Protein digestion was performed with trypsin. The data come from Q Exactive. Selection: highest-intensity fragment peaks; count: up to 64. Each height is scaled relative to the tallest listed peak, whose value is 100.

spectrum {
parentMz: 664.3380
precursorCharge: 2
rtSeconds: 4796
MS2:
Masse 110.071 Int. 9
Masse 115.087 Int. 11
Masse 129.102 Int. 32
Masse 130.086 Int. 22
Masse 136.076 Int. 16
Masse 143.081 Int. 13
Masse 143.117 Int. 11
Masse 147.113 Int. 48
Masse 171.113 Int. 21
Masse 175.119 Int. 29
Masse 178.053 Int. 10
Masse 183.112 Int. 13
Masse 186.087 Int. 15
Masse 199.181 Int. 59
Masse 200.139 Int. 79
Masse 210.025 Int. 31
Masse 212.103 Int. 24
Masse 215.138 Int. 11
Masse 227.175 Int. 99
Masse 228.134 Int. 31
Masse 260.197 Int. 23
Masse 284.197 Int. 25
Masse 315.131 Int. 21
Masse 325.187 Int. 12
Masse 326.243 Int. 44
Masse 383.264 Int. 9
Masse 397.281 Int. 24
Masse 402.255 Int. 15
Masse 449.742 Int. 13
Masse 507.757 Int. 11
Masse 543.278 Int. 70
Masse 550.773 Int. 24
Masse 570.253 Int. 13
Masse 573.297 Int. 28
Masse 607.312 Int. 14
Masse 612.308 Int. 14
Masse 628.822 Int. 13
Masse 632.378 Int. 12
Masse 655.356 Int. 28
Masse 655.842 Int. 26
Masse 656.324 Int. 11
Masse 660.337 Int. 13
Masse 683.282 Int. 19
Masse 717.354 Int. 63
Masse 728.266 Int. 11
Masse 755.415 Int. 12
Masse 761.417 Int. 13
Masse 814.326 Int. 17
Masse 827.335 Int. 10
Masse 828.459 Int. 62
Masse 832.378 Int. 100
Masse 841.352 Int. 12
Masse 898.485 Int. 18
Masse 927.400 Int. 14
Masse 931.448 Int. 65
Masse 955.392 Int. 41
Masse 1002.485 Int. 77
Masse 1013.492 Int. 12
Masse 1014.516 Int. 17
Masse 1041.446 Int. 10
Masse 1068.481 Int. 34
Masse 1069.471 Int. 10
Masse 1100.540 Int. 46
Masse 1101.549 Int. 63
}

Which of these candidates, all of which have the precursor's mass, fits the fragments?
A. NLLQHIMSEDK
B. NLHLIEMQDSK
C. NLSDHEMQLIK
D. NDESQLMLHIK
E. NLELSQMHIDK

Candidate C. Matches (b and y ions) = 5 for A, 5 for B, 14 for C, 4 for D and 5 for E.

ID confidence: high, 99%
Ions assigned: y1+ +K (147.113), y2+ +I (260.197), y5+ +MQL (632.378), y6+ +E (761.417), y7+ +H (898.485), y7++ (449.742), y8+ +D (1013.492), y9+ +S (1100.540), y9++ (550.773), y10++ +L (607.312), b2+ +NL (228.134), b7+ (827.335), b8+ +Q (955.392), b9+ +L (1068.481), y1-H2O+ (129.102), y1-NH3+ (130.086), a2+ (200.139), a8+ (927.400), imm H (110.071)
Likely co-fragmented peptide: ILVAVDGSPVSDR (2+), giving y1+ (175.119), b2+ (227.175), b3+ (326.243), b4+ (397.281), y5+ (573.297), y7+ (717.354), y8+ (832.378), y9+ (931.448), y10+ (1002.485), y11+ (1101.549)